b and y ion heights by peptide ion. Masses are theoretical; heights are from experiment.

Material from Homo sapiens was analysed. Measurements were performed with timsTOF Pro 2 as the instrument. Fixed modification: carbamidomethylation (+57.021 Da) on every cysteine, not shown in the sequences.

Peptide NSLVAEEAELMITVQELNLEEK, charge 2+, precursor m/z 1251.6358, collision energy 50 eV
• 315.166: I = 999 "b3"
• 485.272: I = 759 "b5"
• 518.282: I = 333 "y4"
• 632.325: I = 320 "y5"
• 743.357: I = 586 "b7"
• 745.409: I = 706 "y6"
• 874.452: I = 999 "y7"
• 943.437: I = 280 "b9"
• 1002.510: I = 133 "y8"
• 1056.521: I = 586 "b10"
• 1101.579: I = 400 "y9"
• 1202.626: I = 346 "y10"
• 1300.645: I = 146 "b12"
• 1446.751: I = 266 "y12"

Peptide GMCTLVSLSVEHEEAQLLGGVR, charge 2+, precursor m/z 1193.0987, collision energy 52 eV
• 349.100: I = 230 "b3"
• 388.230: I = 230 "y4"
• 501.314: I = 211 "y5"
• 563.232: I = 643 "b5"
• 662.300: I = 999 "b6"
• 742.457: I = 605 "y7"
• 813.494: I = 653 "y8"
• 862.416: I = 106 "b8"
• 1071.579: I = 106 "y10"
• 1208.638: I = 125 "y11"
• 1436.749: I = 96 "y13"
• 1523.781: I = 230 "y14"

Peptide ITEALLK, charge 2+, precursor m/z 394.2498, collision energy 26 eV
• 260.197: I = 999 "y2"
• 344.182: I = 860 "b3"
• 373.281: I = 553 "y3"
• 415.219: I = 500 "b4"
• 528.303: I = 400 "b5"
• 674.408: I = 860 "y6"

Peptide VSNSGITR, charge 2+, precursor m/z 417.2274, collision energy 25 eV
• 276.167: I = 348 "y2"
• 301.151: I = 137 "b3"
• 388.183: I = 254 "b4"
• 389.251: I = 150 "y3"
• 446.272: I = 198 "y4"
• 533.304: I = 555 "y5"
• 647.347: I = 999 "y6"
• 659.336: I = 62 "b7"
• 734.379: I = 806 "y7"

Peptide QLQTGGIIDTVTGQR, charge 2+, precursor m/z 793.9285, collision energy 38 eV
• 303.178: I = 488 "y2"
• 360.199: I = 466 "y3"
• 370.208: I = 389 "b3"
• 461.247: I = 377 "y4"
• 471.256: I = 111 "b4"
• 528.278: I = 266 "b5"
• 560.315: I = 411 "y5"
• 585.299: I = 300 "b6"
• 661.363: I = 677 "y6"
• 698.383: I = 233 "b7"
• 776.390: I = 999 "y7"
• 889.474: I = 488 "y8"
• 1002.558: I = 677 "y9"
• 1059.579: I = 755 "y10"
• 1116.601: I = 477 "y11"
• 1217.648: I = 533 "y12"
• 1227.658: I = 122 "b12"
• 1345.707: I = 133 "y13"

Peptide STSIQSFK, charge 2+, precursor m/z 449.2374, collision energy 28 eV
• 294.181: I = 182 "y2"
• 381.213: I = 421 "y3"
• 509.272: I = 603 "y4"
• 517.262: I = 173 "b5"
• 622.356: I = 627 "y5"
• 709.388: I = 999 "y6"
• 810.436: I = 561 "y7"

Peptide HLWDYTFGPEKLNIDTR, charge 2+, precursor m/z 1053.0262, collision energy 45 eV
• 276.167: I = 465 "y2"
• 391.194: I = 999 "y3"
• 552.257: I = 164 "b4"
• 715.320: I = 561 "b5"
• 731.405: I = 137 "y6"
• 1020.457: I = 630 "b8"
• 1085.595: I = 588 "y9"
• 1553.796: I = 329 "y13"

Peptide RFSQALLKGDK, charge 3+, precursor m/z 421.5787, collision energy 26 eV
• 262.140: I = 266 "y2"
• 304.177: I = 582 "b2"
• 319.161: I = 405 "y3"
• 391.209: I = 329 "b3"
• 447.256: I = 354 "y4"
• 519.267: I = 999 "b4"
• 558.812: I = 468 "b10^2"
• 560.340: I = 215 "y5"
• 590.305: I = 670 "b5"
• 673.424: I = 493 "y6"
• 703.389: I = 569 "b6"
• 816.473: I = 126 "b7"

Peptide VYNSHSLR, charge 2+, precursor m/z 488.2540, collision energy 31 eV
• 263.139: I = 835 "b2"
• 375.235: I = 707 "y3"
• 512.294: I = 311 "y4"
• 599.326: I = 999 "y5"
• 713.369: I = 688 "y6"
• 876.432: I = 189 "y7"

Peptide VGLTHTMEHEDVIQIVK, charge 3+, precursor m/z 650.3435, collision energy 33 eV
• 487.324: I = 345 "y4"
• 503.742: I = 123 "b9^2"
• 508.288: I = 284 "b5"
• 568.264: I = 345 "b10^2"
• 609.336: I = 938 "b6"
• 625.777: I = 900 "b11^2"
• 675.311: I = 123 "b12^2"
• 699.476: I = 604 "y6"
• 721.371: I = 617 "y12^2"
• 731.853: I = 999 "b13^2"
• 795.883: I = 703 "b14^2"
• 814.503: I = 567 "y7"
• 840.425: I = 530 "y14^2"
• 852.425: I = 814 "b15^2"
• 869.419: I = 851 "b8"
• 925.477: I = 567 "y16^2"
• 943.546: I = 123 "y8"
• 1080.605: I = 123 "y9"
• 1209.647: I = 296 "y10"
• 1349.615: I = 259 "b12"

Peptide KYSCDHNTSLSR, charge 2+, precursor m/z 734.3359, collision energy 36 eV
• 292.166: I = 355 "b2"
• 375.235: I = 394 "y3"
• 539.228: I = 145 "b4"
• 563.315: I = 657 "y5"
• 654.255: I = 302 "b5"
• 677.358: I = 289 "y6"
• 791.314: I = 579 "b6"
• 814.417: I = 999 "y7"
• 929.444: I = 158 "y8"
• 1089.474: I = 605 "y9"
• 1176.506: I = 158 "y10"
• 1206.521: I = 276 "b10"
• 1293.553: I = 171 "b11"
• 1339.570: I = 933 "y11"

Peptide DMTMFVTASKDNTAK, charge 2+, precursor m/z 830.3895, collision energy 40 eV
• 247.075: I = 999 "b2"
• 348.122: I = 422 "b3"
• 433.241: I = 633 "y4"
• 479.163: I = 655 "b4"
• 626.231: I = 843 "b5"
• 676.362: I = 111 "y6"
• 725.300: I = 289 "b6"
• 763.394: I = 477 "y7"
• 826.347: I = 122 "b7"
• 834.432: I = 144 "y8"
• 935.479: I = 677 "y9"
• 1034.548: I = 433 "y10"
• 1181.616: I = 411 "y11"
• 1227.538: I = 278 "b11"
• 1312.657: I = 255 "y12"
• 1341.581: I = 255 "b12"

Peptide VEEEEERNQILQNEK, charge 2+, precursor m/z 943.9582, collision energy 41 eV
• 390.198: I = 624 "y3"
• 518.257: I = 153 "y4"
• 631.341: I = 389 "y5"
• 744.425: I = 305 "y6"
• 745.289: I = 180 "b6"
• 872.484: I = 139 "y7"
• 986.527: I = 305 "y8"
• 1142.628: I = 375 "y9"
• 1256.575: I = 999 "b10"
• 1271.670: I = 305 "y10"
• 1369.659: I = 291 "b11"
• 1400.713: I = 166 "y11"
• 1497.718: I = 361 "b12"

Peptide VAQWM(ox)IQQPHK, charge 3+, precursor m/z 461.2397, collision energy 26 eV
• 299.171: I = 838 "b3"
• 381.224: I = 161 "y3"
• 509.283: I = 983 "y4"
• 542.274: I = 999 "y8^2"
• 637.342: I = 709 "y5"
• 750.426: I = 354 "y6"